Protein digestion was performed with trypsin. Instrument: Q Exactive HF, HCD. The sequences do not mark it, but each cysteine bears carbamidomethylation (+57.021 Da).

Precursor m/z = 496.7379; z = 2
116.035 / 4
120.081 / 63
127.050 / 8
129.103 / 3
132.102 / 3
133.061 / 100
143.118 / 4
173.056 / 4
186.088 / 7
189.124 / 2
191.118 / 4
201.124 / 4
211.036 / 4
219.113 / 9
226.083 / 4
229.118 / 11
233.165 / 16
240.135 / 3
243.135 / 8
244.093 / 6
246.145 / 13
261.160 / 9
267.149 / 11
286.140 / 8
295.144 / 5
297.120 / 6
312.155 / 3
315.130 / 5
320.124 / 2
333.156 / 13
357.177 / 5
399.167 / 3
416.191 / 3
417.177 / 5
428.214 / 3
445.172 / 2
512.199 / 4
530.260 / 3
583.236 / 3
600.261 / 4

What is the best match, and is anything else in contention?
1) GDLENAFLN - 0.99

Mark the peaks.
133.061 y_1
246.145 y_2
173.056 b_2
286.140 b_3
600.261 b_6
116.035 y_1-NH3
229.118 y_2-NH3
512.199 b_5-NH3
583.236 b_6-NH3
186.088 internal NA
191.118 internal AF-CO
219.113 internal AF
226.083 internal EN-H2O
233.165 internal FL-CO
243.135 internal LE
244.093 internal EN
261.160 internal FL
297.120 internal ENA-H2O
315.130 internal ENA
333.156 internal NAF
357.177 internal LEN
428.214 internal LENA
120.081 imm. F

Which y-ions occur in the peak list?
y1 and y2.

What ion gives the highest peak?
The ion y_1 accounts for m/z 133.061: the last residue (N), charge 1+.

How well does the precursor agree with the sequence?
The expected m/z is 496.7378, making the error +0.2 ppm.

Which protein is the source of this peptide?
Annexin A2 (ANXA2, P07355), residues 250 to 258; it is shared, with other genes numbering 1.